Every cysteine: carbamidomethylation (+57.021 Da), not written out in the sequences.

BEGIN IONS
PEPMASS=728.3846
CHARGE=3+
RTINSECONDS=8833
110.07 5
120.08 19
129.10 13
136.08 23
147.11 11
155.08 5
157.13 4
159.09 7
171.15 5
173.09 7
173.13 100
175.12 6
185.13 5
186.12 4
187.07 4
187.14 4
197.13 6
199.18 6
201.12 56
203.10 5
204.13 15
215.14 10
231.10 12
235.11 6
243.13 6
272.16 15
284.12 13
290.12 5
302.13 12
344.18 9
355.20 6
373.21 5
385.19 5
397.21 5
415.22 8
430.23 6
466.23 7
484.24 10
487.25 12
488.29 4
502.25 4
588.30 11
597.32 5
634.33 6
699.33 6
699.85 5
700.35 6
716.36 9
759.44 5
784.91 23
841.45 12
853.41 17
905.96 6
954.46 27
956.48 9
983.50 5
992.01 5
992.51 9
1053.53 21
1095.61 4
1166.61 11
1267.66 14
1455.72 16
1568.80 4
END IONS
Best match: LSREILGM[+15.9949]TLVTHQTGPEGK (prob. 99%)
Modifications: oxidation on M8 | Monoisotopic mass: 2182.1416 Da | Mass error: -4.4 ppm | Measured neutral mass: 2182.132 Da | Cleavage: one end was not made by the enzyme | Order not fixed by the main ion series: L1-S2, R3-M8, P17-E18
Ion assignments:
173.13	a2
201.12	b2
954.46	y9
1053.53	y10
853.41	y8
204.13	y2
1267.66	y12
129.10	y1-18
284.12	int GPE
487.25	y5
147.11	y1
1166.61	y11
588.30	y6
215.14	int TL
716.36	y7
243.13	int EI
699.33	y7-17
634.33	y12^2
197.13	int TL-18
430.23	y4
155.08	int GP
983.50	y18-17^2
110.07	imm. H
187.14	int TL-28
187.07	int EG
186.12	y2-18

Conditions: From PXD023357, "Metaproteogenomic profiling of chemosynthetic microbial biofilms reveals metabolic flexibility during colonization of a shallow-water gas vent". Sample conditions: organism: microbial mat metagenome (Epsilon- and Gammaproteobacteria); material: filamentous microbial biofilm; setting: shallow-water marine gas vent, about 3 m depth; extract: total protein, Laemmli buffer and urea, in-gel trypsin digest; method: label-free nanoLC-MS/MS, C18, Q Exactive HF, data-dependent acquisition. Proteolysis: trypsin.